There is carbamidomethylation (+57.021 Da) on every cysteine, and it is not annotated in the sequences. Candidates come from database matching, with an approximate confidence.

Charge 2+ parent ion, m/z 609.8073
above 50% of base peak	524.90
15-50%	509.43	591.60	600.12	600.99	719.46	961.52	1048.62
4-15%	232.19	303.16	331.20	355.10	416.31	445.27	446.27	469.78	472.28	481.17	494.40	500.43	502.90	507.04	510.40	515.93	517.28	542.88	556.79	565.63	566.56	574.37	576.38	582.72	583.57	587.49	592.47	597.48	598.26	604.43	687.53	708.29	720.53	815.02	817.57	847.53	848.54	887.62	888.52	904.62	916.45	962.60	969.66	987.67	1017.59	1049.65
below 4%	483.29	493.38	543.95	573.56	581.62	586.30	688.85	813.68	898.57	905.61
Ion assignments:
m/z 232.19: y2
m/z 303.16: y3
m/z 416.31: y4
m/z 517.28: y5
m/z 604.43: y6
m/z 719.46: y7
m/z 847.53: y8
m/z 904.62: y9
m/z 961.52: y10
m/z 1048.62: y11
m/z 524.90: y11++
m/z 916.45: b10
m/z 987.67: b11
m/z 515.93: y11-H2O++
m/z 483.29: b6-NH3
m/z 598.26: b7-NH3
m/z 898.57: b10-H2O
m/z 500.43: b6 or y5-NH3
m/z 600.99: parent-H2O++
m/z 720.53: y7 iso1
m/z 848.54: y8 iso1
m/z 905.61: y9 iso1
m/z 962.60: y10 iso1
m/z 1049.65: y11 iso1
Putative IDs:
1. GISGGQDSTLAGR, 99%
Calculated mass: 1217.6000 Da
Mass error: +0.0 ppm
Intensity explained: 54%
Backbone bonds with an ion: 10 of 12
From protein: NH(3)-dependent NAD(+) synthetase (nadE, P08164)
Organism: Bacillus subtilis
Cleavage: one end was not made by the enzyme
Stretches of unproven order: G1-I2, G12-R13

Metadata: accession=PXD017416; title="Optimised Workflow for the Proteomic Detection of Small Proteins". Material from Bacillus subtilis subsp. subtilis str. 168 was analysed. Cells sonicated; optional small-protein enrichment on 8.5 nm pore styrene-divinylbenzene resin; TCEP/iodoacetamide; digestion with trypsin, Lys-C or Arg-C (RapiGest in main experiment); C18 tips; nanoLC C18 20 cm; top20 CID on Orbitrap Elite or top10 HCD on Q Exactive. Sample conditions: strain: 168 trp+; material: cells (intracellular proteins); extract: Arg-C digest; method: LTQ Orbitrap Elite, CID. Proteolysis: trypsin. The technique used to fragment the peptides was CID. Expect fragment mass errors of up to 0.5 m/z.